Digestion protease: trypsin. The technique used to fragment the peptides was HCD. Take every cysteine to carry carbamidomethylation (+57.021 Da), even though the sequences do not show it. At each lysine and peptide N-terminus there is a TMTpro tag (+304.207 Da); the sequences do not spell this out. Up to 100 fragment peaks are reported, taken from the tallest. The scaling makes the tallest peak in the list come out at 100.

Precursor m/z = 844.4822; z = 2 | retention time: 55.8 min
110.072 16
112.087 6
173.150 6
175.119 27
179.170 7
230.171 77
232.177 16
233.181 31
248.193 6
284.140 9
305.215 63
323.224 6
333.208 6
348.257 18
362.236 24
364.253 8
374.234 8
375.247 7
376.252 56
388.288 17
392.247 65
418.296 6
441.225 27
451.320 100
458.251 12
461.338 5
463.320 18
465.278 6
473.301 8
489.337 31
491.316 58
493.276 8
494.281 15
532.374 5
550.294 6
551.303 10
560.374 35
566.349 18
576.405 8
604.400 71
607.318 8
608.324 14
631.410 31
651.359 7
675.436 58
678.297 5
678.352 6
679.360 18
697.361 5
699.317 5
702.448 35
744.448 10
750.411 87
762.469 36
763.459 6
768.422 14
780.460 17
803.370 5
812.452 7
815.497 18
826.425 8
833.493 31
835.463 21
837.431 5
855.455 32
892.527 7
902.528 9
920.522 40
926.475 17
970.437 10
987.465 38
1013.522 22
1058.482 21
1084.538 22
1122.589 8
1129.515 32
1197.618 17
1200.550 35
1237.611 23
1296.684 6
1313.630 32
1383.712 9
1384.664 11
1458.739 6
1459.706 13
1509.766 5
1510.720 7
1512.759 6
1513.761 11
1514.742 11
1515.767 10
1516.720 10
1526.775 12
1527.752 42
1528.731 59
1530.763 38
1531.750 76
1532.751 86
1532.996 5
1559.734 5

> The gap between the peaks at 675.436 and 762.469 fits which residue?
The observed gap, 87.033, agrees with the residue mass of serine (S), 87.032.

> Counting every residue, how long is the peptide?
Residue count: 10.

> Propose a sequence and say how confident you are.
SVLASASW(ox)DK (0.90)

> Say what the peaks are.
305.22 whole tag; 364.25 a1; 392.25 b1; 451.32 y1; 463.32 a2; 473.30 b2-H2O; 491.32 b2; 566.35 y2; 576.41 a3; 604.40 b3; 675.44 b4; 750.41 y3-H2O; 762.47 b5; 768.42 y3; 815.50 b6-H2O; 855.46 y4; 902.53 b7-H2O; 1013.52 y6

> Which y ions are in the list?
y1, y2, y3, y4 and y6.

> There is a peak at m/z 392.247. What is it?
The peak at m/z 392.247 is assigned to b1, which represents the first residue (S), charge 1+.

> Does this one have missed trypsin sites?
Count: 0.